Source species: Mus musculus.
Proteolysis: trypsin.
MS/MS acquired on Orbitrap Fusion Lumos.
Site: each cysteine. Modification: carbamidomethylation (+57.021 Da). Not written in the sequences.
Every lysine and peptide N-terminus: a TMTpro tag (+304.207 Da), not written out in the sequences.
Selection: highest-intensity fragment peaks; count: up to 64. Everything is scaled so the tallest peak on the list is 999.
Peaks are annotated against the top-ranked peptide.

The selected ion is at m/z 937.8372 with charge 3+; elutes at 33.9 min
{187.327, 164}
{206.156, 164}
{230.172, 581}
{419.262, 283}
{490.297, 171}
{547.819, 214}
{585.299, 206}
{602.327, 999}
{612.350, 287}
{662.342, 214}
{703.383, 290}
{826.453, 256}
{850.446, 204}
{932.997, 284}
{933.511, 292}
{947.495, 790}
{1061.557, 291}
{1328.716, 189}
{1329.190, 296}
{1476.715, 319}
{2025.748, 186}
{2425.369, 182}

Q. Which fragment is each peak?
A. 602.327 y6; 703.383 y7; 850.446 y8; 947.495 y9; 1061.557 y10; 419.262 b1; 490.297 b2; 662.342 b4; 547.819 b5++; 612.350 b6++; 826.453 b11++; 932.997 b13++; 585.299 y6-NH3

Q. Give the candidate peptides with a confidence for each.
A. NAGDKEISGGNVNPFTPGVSSR (0.99)

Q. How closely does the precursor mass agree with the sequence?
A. theoretical_mz=937.8342; error=+3.2 ppm.